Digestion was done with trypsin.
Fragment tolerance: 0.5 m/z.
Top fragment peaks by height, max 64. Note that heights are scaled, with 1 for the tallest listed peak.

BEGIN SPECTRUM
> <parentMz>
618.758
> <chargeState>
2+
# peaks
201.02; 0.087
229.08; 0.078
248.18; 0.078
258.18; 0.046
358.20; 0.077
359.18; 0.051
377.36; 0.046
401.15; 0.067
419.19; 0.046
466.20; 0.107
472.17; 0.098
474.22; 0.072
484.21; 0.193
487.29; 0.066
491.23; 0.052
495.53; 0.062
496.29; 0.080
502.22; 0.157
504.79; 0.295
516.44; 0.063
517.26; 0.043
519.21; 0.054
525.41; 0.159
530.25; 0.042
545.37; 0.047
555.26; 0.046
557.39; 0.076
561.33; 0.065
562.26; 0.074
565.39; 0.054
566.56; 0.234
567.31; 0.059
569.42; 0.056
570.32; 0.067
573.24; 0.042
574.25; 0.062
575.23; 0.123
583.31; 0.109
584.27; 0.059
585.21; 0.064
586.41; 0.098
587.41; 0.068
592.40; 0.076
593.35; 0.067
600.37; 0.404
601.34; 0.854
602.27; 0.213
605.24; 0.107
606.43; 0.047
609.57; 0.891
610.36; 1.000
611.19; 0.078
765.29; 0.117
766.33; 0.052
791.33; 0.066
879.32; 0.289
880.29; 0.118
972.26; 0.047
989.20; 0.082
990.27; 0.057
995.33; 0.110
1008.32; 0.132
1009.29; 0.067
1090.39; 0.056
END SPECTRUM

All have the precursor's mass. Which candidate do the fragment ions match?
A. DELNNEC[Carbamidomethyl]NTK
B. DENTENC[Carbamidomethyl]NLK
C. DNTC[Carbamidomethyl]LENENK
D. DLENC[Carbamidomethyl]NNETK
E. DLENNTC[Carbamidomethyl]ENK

Pick D, DLENC[Carbamidomethyl]NNETK.

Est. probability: 90%
Interpreted peaks:
m/z 201.02: a2
m/z 229.08: b2
m/z 248.18: y2
m/z 358.20: b3
m/z 472.17: b4
m/z 474.22: y4-NH3
m/z 491.23: y4
m/z 504.79: y8++
m/z 561.33: y9++
m/z 605.24: y5
m/z 606.43: y5 isotope
m/z 609.57: p-H2O++
m/z 765.29: y6
m/z 766.33: y6 isotope
m/z 879.32: y7
m/z 880.29: y7 isotope
m/z 972.26: b8-NH3
m/z 989.20: b8
m/z 1008.32: y8
m/z 1009.29: y8 isotope
m/z 1090.39: b9